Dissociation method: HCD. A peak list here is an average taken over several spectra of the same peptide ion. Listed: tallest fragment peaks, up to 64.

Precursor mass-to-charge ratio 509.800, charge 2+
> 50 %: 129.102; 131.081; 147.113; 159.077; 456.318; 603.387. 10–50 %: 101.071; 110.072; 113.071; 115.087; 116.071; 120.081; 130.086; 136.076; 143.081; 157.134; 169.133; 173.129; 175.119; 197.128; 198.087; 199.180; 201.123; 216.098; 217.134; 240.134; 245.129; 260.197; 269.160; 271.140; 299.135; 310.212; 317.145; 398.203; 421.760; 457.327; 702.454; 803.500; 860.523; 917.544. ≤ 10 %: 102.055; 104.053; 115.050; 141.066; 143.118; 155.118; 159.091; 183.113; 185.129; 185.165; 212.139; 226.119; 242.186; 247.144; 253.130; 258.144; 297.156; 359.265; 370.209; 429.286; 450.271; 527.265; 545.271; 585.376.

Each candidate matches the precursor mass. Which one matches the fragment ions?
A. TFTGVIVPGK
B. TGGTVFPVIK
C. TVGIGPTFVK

Option B. Per candidate, the matched b and y ions number 2 for A, 12 for B and 4 for C.

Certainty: 0.99
Peaks accounted for: 147.113 y1, 260.197 y2, 359.265 y3, 456.318 y4, 603.387 y5, 702.454 y6, 803.500 y7, 860.523 y8, 917.544 y9, 159.077 b2, 216.098 b3, 317.145 b4, 129.102 y1-H2O, 130.086 y1-NH3, 242.186 y2-H2O, 421.760 y8-H2O++, 450.271 y9-H2O++, 141.066 b2-H2O, 198.087 b3-H2O, 299.135 b4-H2O, 398.203 b5-H2O, 545.271 b6-H2O, 131.081 a2, 115.050 internal GG, 169.133 internal PV-CO, 173.129 internal TV-CO, 183.113 internal TV-H2O, 197.128 internal PV, 201.123 internal TV, 217.134 internal FP-CO, 240.134 internal GTV-H2O, 245.129 internal FP, 247.144 internal VF, 258.144 internal GTV, 310.212 internal PVI, 120.081 imm F, 457.327 y4 13C